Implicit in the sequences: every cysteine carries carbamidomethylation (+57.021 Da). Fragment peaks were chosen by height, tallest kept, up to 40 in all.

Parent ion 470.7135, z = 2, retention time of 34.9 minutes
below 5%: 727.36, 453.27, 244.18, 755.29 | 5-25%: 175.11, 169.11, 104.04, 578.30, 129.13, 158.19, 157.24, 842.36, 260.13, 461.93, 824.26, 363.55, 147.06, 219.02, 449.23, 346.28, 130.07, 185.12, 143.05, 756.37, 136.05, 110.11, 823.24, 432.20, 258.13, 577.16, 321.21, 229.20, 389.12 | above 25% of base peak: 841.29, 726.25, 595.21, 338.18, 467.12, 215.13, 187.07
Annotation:
y1 175.11
y2 338.18
y3 467.12
y4 595.21
y5 726.25
y5^2 363.55
y6 841.29
b2 215.13
y2-NH3 321.21
y3-H2O 449.23
y4-H2O 577.16
y4-NH3 578.30
y6-H2O 823.24
y6-NH3 824.26
a2 187.07
p-H2O^2 461.93
immonium M 104.04
immonium Y 136.05
y5 M+1 727.36
y6 M+1 842.36
Assignment: VDMQEYR (firm, 99%)
Calculated monoisotopic mass: 939.4120 Da; Precursor error: +0.5 ppm; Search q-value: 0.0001; Residues the ladder does not order: none

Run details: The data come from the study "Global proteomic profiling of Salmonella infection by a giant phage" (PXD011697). Sample organism: Salmonella phage SPN3US. The sample: material: cells; medium: M9CA medium with glucose. Proteins were subjected to digestion with trypsin. The measurements were made on Orbitrap Fusion Lumos. Fragments were measured at unit resolution, so match them within 0.5 m/z.